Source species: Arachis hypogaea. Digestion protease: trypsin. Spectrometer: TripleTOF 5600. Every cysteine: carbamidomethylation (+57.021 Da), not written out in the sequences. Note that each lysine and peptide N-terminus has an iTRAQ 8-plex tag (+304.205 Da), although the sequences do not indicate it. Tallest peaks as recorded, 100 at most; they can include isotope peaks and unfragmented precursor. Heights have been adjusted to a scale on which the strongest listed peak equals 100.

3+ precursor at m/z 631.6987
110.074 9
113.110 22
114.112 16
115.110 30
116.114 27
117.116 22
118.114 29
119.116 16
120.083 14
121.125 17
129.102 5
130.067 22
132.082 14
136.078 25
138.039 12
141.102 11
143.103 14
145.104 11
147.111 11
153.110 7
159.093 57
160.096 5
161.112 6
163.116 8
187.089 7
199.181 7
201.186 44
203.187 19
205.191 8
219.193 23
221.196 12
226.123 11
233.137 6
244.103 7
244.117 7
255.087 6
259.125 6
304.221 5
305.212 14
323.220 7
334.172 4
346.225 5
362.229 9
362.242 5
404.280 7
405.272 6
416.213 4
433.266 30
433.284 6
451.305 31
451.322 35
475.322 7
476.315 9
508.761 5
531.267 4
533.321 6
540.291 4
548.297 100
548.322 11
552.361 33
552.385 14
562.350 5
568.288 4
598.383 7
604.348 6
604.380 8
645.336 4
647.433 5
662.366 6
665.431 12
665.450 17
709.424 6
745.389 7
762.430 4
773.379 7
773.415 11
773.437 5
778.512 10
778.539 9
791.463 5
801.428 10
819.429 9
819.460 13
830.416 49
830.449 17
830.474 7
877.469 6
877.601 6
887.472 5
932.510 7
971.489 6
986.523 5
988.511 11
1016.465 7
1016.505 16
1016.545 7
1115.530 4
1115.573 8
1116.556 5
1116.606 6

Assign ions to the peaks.
m/z 451.322: y1
m/z 552.361: y2
m/z 665.450: y3
m/z 778.539: y4
m/z 877.601: y5
m/z 433.266: b1
m/z 548.297: b2
m/z 773.415: b4
m/z 830.416: b5
m/z 1016.505: b6
m/z 1115.573: b7
m/z 647.433: y3-H2O
m/z 531.267: b2-NH3
m/z 405.272: a1
m/z 988.511: a6
m/z 568.288: PQGWV internal
m/z 159.093: imm W
m/z 305.212: intact tag
m/z 113.110: tag reporter
m/z 114.112: tag reporter
m/z 115.110: tag reporter
m/z 116.114: tag reporter
m/z 117.116: tag reporter
m/z 118.114: tag reporter
m/z 119.116: tag reporter
m/z 160.096: imm W 13C

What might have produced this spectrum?
#1 QDPQGWVILTK (prob. 99%)

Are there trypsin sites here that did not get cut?
No.

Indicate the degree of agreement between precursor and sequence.
Compared with the calculated m/z (631.7066), the error amounts to -12.6 ppm.